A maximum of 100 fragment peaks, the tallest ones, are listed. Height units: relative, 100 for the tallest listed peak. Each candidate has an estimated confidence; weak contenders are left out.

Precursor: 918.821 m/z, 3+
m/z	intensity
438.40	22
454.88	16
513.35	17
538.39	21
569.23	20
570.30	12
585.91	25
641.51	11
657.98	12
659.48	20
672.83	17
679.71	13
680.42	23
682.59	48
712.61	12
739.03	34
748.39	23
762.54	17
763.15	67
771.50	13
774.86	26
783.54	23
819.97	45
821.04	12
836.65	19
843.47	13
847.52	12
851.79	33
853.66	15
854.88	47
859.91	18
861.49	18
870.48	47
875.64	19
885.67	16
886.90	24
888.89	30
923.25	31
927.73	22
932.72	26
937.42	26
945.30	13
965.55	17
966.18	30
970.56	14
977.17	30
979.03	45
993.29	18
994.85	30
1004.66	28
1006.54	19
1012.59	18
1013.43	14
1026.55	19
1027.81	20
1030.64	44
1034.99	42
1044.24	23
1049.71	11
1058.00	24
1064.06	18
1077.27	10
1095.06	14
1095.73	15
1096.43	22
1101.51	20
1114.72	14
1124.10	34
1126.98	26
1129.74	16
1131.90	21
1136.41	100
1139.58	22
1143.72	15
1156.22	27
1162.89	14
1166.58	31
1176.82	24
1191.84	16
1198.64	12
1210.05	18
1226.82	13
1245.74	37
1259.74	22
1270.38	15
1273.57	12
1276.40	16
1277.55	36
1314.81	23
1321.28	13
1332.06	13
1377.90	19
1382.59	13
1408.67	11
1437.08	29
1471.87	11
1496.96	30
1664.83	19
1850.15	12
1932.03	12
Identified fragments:
mz,ion
641.51,y7
1049.71,y11
1259.74,y13
970.56,y20^2+
1034.99,y21^2+
1136.41,y23^2+
1321.28,y27^2+
1139.58,b11
748.39,b15^2+
853.66,b17^2+
888.89,b18^2+
993.29,b20^2+
1058.00,b21^2+
1226.82,b25^2+
1276.40,b26^2+
870.48,b27^3+
Best hit: LADALSDEARPDAVAPLAAHEPVAAVGK [confident, 99%]
Intensity explained: 19% | Bonds covered: 13 of 27 | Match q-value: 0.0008 | Precursor neutral mass: 2753.441 Da

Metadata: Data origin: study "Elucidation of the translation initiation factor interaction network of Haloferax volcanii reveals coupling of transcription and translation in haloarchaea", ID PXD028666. The biological source of the sample is Haloferax volcanii. Nickel-chelating Sepharose affinity eluates dialyzed, trypsin digested, C18 desalted; nanoLC on 50 cm C18 column, Orbitrap Velos Pro, data-dependent CID or HCD MS/MS; Proteome Discoverer SEQUEST search. Sample conditions: material: cytoplasmic extract, nickel affinity eluate; extract: His6-tag co-affinity isolation, tryptic digest. Peptides were produced with trypsin as the protease. Instrument and fragmentation method: LTQ Orbitrap Velos, CID. Low-resolution MS/MS; allow 0.5 m/z on fragment masses.